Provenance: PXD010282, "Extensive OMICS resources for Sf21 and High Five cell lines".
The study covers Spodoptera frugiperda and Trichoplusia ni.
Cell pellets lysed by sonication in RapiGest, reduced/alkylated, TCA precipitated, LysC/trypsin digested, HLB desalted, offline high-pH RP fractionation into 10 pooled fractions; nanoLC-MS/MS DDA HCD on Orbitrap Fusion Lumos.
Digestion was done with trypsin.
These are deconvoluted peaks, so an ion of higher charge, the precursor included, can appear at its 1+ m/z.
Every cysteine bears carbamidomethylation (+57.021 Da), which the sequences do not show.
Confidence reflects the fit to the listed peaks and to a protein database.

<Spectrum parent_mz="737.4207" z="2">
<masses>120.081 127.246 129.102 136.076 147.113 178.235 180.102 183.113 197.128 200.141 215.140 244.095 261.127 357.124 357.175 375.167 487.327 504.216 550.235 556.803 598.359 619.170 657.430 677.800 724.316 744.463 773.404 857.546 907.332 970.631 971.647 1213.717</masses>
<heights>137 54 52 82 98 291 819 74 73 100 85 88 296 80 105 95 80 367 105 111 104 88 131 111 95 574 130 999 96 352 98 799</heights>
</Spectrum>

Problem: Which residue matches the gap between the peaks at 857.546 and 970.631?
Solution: Observed difference: 113.085. Matching residue: leucine or isoleucine (L/I). Residue mass: 113.084.

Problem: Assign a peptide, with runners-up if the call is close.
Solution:
* LM[Oxidation]NEILSGIQVIK (secure)

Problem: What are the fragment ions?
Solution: 129.102: y1-H2O; 147.113: y1; 197.128: b2-CH4SO; 244.095: internal-NE; 261.127: b2; 357.175: internal-NEI; 375.167: b3; 487.327: y4; 504.216: b4; 598.359: y11-H2O^2; 657.430: y6; 744.463: y7; 857.546: y8; 970.631: y9; 1213.717: y11

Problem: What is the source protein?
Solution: Probable multidrug resistance-associated protein lethal(2)03659 isoform X1 (LOC118263137, A0A9R0EFW1, Spodoptera frugiperda), residues 315 to 327; the same sequence is also encoded elsewhere (other genes: 2).

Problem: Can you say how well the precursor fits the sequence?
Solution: The m/z calculates to 737.4209, so the error is -0.3 ppm.